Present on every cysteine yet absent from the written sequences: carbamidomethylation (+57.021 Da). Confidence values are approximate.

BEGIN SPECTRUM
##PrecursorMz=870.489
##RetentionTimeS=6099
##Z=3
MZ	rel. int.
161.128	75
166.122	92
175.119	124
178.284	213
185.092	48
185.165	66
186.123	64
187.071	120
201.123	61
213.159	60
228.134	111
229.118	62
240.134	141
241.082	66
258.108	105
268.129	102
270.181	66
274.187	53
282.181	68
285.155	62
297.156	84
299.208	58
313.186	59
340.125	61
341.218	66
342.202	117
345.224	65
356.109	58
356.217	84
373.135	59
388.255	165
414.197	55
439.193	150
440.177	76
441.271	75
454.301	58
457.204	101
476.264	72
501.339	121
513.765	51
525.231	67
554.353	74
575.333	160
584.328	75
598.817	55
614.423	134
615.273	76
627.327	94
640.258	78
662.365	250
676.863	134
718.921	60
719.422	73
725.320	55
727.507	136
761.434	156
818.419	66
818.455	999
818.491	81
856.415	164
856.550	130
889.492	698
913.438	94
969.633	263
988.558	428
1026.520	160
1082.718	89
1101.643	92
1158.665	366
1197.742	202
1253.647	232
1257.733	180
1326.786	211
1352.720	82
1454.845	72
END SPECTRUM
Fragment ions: 175.119 is y1; 274.187 is y2; 345.224 is y3; 476.264 is y4; 575.333 is y5; 662.365 is y6; 761.434 is y7; 818.455 is y8; 889.492 is y9; 988.558 is y10; 1101.643 is y11; 1158.665 is y12; 1257.733 is y13; 187.071 is b2; 457.204 is b5; 615.273 is b7; 856.415 is b10; 913.438 is b11; 1026.520 is b12; 1253.647 is b15; 1352.720 is b16; 340.125 is b4-18; 439.193 is b5-18; 440.177 is b5-17; 725.320 is b9-18; 185.165 is internal-LV-28; 213.159 is internal-LV; 228.134 is internal-LGG; 270.181 is internal-VGL; 313.186 is internal-AGAI; 341.218 is internal-GLLG
Call: EGGNVSAGAIGLLGGVVGLVAGVSVMAVR
Assignment confidence: 0.99
Modified residues: none
Elemental formula: C113H197N33O35S
Theoretical neutral mass: 2608.4371 Da
Matched intensity: 56%
Bonds covered: 20 of 28
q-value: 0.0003
Source protein: Hydrogenase-2 small chain (hybO, P69743)
Position in protein: 328-356
Species: Escherichia coli
Precursor neutral mass: 2608.445 Da
Order taken from the database: E1-G2, G3-V5, S6-A7, G8-I10, L13-G15

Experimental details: Source species: Escherichia coli. Proteins were proteolysed with trypsin. Spectra were acquired on Orbitrap Fusion Lumos.